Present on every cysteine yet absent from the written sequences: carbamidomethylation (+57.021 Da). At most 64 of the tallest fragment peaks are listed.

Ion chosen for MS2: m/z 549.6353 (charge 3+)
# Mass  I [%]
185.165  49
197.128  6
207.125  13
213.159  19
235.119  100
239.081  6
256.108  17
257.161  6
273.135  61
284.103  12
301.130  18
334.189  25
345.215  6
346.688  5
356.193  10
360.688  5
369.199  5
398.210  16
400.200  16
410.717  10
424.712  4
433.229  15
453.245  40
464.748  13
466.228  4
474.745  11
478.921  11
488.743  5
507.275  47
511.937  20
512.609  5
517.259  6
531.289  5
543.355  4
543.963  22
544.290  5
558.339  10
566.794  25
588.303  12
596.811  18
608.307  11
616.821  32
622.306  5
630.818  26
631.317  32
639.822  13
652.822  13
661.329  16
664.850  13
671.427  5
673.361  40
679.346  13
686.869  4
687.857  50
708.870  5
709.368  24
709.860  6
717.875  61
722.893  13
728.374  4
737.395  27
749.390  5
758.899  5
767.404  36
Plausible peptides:
1. LVLEVQQQLGGGIVR + a calcium ion in place of two protons (+37.947 Da) (site open) | 25%
Neutral mass: 1645.884 Da
Ions assigned: y13++ (717.875); a2 (185.165); y14++ (767.404); y13-NH3++ (709.368); precursor-NH3+++ (543.963); y14+++ (511.937); b2 (213.159); y12++ (661.329); y12-NH3++ (652.822); y13+++ (478.921); internal-VQQ (356.193); y6 (558.339); y2-NH3 (257.161); y14-NH3++ (758.899); y13-H2O++ (708.870); y7 (671.427)

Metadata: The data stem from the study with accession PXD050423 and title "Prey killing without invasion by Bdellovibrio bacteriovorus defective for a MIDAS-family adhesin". Proteomics of empty E. coli prey bdelloplasts left after predation by a Bdellovibrio bacteriovorus mutant lacking the MIDAS adhesin gene bd0875. The aim was to show that predator proteins secreted during failed invasion remain in the dead prey. A single enriched sample was analysed. Urea denaturation, TCEP reduction, chloroacetamide alkylation, LysC and trypsin digestion, C18 stage-tip desalting; nanoLC (C18, 120 min gradient) on Q Exactive, DDA, HCD. The sample: organism: Escherichia coli prey with Bdellovibrio bacteriovorus predator; strain: B. bacteriovorus HD100 Δbd0875 on E. coli S17-1; material: empty bdelloplasts enriched by Percoll gradient; genotype: predator deletion of bd0875 (MIDAS adhesin). Proteolysis: trypsin. These are HCD spectra acquired on Q Exactive.